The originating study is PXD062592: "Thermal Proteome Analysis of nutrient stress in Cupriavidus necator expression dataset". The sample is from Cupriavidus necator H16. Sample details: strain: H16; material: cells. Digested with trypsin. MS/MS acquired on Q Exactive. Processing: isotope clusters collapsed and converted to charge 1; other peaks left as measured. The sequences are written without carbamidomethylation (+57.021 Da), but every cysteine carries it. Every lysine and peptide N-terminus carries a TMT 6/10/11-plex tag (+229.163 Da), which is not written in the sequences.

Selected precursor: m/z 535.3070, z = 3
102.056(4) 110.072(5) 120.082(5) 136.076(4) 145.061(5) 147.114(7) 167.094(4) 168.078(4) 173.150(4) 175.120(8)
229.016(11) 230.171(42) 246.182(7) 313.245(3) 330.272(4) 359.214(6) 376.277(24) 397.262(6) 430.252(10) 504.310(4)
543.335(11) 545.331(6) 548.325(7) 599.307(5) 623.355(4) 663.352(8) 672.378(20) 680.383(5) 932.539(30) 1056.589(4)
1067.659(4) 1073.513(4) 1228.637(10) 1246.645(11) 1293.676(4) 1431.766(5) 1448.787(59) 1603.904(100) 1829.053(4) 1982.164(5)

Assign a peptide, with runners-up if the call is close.
  EAIELRDGDK 95%

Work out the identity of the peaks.
102.056 imm E
230.171 tag ion
359.214 b1+
376.277 y1+
430.252 b2+
543.335 b3+
548.325 y3+
623.355 y9++
663.352 y4+
672.378 b4+
932.539 y6+
1056.589 b7+
1228.637 b9+
1603.904 parent+

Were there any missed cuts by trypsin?
Yes, 1; the enzyme did not cut after R6.

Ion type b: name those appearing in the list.
b1, b2, b3, b4, b7 and b9.